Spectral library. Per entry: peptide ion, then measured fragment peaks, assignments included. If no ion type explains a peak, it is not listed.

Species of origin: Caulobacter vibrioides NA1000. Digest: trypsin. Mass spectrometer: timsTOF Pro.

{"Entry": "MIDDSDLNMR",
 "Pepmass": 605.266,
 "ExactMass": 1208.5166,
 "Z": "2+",
 "masses": [217.137,318.093,360.161,533.283,539.747,596.259,735.347,850.374,948.366,965.401,1017.408,1078.485],
 "heights": [17,7,6,7,5,3,34,20,8,100,4,16],
 "ion": ["a2","int. DDS","b3","y4","y9++","precursor-H2O++","y6","y7","y8-NH3","y8","b9-H2O","y9"]}
ID confidence: near certain, 99%

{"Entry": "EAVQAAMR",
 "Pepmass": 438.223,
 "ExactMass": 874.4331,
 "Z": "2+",
 "masses": [271.136,282.143,289.130,300.154,306.157,360.170,377.196,431.205,448.234,481.245,482.229,499.247,559.265,576.290,658.336,675.357,729.375,746.389],
 "heights": [5,3,4,3,13,5,41,3,77,3,4,2,72,100,3,53,4,11],
 "ion": ["int. QAA","b3-H2O","y2-NH3","b3","y2","y3-NH3","y3","y4-NH3","y4","b5-H2O","b5-NH3","b5","y5-NH3","y5","y6-NH3","y6","y7-NH3","y7"]}
ID confidence: near certain, 99%

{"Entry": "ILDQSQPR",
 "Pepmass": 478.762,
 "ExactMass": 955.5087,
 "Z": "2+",
 "masses": [255.145,357.163,413.706,487.262,557.290,598.299,615.318,713.322,730.348,843.432],
 "heights": [2,2,5,12,5,10,25,7,100,26],
 "ion": ["y2-NH3","y6-NH3++","y7-NH3++","y4","b5","y5-NH3","y5","y6-NH3","y6","y7"]}
ID confidence: near certain, 99%